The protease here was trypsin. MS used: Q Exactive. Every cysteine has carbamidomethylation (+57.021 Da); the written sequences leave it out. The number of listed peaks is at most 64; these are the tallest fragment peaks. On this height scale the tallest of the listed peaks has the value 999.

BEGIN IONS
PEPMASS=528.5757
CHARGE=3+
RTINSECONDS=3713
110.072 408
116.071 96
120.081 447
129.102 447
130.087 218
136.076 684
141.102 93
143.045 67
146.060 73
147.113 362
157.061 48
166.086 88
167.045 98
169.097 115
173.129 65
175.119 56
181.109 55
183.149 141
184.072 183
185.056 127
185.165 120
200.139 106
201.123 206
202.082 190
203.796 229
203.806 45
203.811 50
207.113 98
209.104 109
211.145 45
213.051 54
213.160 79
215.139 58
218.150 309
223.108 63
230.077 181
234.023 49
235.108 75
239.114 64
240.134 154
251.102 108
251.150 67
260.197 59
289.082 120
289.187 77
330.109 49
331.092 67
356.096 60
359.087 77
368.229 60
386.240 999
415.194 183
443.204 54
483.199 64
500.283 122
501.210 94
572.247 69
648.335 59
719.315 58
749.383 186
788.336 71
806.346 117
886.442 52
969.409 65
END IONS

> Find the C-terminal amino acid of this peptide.
Lysine (K).

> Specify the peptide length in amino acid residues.
Length: 14 residues.

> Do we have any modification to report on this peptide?
None.

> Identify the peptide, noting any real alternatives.
NDYSFAHTFDPAAK, probability 0.99

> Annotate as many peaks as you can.
y(4) at 386.240 | imm. Y at 136.076 | imm. F at 120.081 | y(1)-18 at 129.102 | imm. H at 110.072 | y(1) at 147.113 | y(2) at 218.150 | y(1)-17 at 130.087 | y(2)-17 at 201.123 | a(2) at 202.082 | y(7) at 749.383 | b(2) at 230.077 | internal PAA at 240.134 | internal PA at 169.097 | internal AH at 209.104 | internal YS at 251.102 | y(2)-18 at 200.139 | internal SF-28 at 207.113 | internal HTFD at 501.210 | internal PA-28 at 141.102 | y(3) at 289.187 | internal SF at 235.108 | internal HT at 239.114 | internal YS-28 at 223.108 | y(4)-18 at 368.229 | y(6) at 648.335 | internal AH-28 at 181.109 | internal SFAH at 443.204 | b(2)-17 at 213.051 | y(8) at 886.442

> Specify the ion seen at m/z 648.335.
m/z 648.335 = y(6); the last 6 residues (FDPAAK), charge 1+.

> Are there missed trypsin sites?
No missed cleavages.